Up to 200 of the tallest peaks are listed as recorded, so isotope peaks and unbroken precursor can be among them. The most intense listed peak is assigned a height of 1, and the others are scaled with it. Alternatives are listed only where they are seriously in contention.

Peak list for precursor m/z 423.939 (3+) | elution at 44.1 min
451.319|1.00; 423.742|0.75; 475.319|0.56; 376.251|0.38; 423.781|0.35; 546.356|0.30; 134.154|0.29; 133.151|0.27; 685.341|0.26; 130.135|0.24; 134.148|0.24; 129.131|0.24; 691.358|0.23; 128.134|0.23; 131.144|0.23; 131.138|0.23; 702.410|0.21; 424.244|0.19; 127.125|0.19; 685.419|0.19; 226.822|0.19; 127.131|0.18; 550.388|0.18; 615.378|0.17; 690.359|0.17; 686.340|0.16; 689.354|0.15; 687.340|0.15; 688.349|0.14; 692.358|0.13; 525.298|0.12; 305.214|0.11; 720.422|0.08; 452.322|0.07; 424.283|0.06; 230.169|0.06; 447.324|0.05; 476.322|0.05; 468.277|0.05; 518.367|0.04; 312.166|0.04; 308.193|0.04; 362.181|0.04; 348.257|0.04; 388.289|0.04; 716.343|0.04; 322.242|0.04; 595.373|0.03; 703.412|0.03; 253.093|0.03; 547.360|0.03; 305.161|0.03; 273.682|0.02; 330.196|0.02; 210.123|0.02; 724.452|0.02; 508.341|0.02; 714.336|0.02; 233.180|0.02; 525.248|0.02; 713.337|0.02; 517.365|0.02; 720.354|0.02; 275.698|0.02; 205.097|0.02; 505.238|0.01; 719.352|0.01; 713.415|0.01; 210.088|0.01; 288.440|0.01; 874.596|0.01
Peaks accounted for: {"451.32": "y1", "550.39": "y2", "275.70": "y2^2+", "724.45": "y4", "376.25": "b1", "475.32": "b2", "546.36": "b3", "720.42": "b5", "615.38": "b4-H2O", "702.41": "b5-H2O", "348.26": "a1", "447.32": "a2", "518.37": "a3", "305.21": "cleaved tag", "127.13": "tag reporter", "127.13": "tag reporter", "128.13": "tag reporter", "129.13": "tag reporter", "130.14": "tag reporter", "131.14": "tag reporter", "131.14": "tag reporter", "133.15": "tag reporter", "134.15": "tag reporter", "134.15": "tag reporter", "452.32": "y1 isotope", "476.32": "b2 isotope", "547.36": "b3 isotope", "703.41": "b5-H2O isotope"}
Proposed peptides:
1. (tmtpro)-AVASSVK(tmtpro) (confidence 0.98)
Intensity explained: 59% | Cleavages seen: 5 of 6 | Species: Bdellovibrio bacteriovorus | Precursor neutral mass: 1268.795 Da | Stretches of unproven order: none

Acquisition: The material is from Bdellovibrio bacteriovorus HD100. Experimental condition: strain: HD100 and K-12 MG1655; material: cell pellet; genotype: wild type; medium: Ca/HEPES buffer. Protease: trypsin. MS used: Orbitrap Fusion Lumos.